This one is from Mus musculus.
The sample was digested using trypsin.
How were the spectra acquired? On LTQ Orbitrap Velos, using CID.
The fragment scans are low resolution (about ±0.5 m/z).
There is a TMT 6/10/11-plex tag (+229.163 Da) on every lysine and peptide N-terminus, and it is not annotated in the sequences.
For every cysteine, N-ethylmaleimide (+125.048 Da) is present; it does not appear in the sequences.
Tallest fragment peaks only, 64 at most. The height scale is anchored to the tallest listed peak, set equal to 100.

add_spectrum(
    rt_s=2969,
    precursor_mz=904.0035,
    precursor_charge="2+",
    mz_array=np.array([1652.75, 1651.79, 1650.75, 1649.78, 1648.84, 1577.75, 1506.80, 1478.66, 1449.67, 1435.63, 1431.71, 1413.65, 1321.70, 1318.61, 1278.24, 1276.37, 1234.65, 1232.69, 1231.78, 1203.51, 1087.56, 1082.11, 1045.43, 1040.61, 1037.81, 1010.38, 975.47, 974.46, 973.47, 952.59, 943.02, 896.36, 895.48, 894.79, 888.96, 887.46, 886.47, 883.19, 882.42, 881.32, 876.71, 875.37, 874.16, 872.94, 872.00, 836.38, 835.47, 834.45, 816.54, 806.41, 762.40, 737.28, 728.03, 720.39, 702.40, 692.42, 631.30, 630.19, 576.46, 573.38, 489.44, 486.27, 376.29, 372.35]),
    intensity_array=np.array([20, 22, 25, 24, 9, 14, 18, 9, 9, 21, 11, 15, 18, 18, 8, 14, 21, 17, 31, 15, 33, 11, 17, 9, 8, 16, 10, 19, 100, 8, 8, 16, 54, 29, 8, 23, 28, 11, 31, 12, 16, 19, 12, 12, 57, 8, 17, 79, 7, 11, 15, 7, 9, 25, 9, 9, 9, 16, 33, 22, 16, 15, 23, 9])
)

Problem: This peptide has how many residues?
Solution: Length: 12 residues.

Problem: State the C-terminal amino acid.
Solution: Lysine, written K.

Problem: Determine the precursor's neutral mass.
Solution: 1805.992 Da, the result of (m/z minus 1.00728) times 2.

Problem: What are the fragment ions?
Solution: 376.29 (y1 +K), 489.44 (y2 +L), 576.46 (y3 +S), 762.40 (y4 +W), 973.47 (y6 +PN), 1087.56 (y7 +N), 1234.65 (y8 +F), 1321.70 (y9 +S), 1435.63 (y10 +N), 1506.80 (y11 +A), 372.35 (b2 +AA), 486.27 (b3 +N), 573.38 (b4 +S), 720.39 (b5 +F), 834.45 (b6 +N), 1045.43 (b8 +PN), 1231.78 (b9 +W), 1318.61 (b10 +S), 1431.71 (b11 +L), 702.40 (b5-H2O), 816.54 (b6-H2O), 1413.65 (b11-H2O), 692.42 (a5), 806.41 (a6), 895.48 (precursor-H2O(2+)), 835.47 (b6 M+1), 974.46 (y6 M+1), 1232.69 (b9 M+1)

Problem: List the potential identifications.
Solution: AANSFNPNWSLK
Conf.: secure, 99%
Other contenders: none

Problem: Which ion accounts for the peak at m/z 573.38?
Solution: The identity of the m/z 573.38 peak is b4: the first 4 residues (AANS), charge 1+.

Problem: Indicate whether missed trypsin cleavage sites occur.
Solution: It has none.

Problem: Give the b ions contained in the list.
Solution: b2, b3, b4, b5, b6, b8, b9, b10 and b11.

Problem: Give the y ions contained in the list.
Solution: y1, y2, y3, y4, y6, y7, y8, y9, y10 and y11.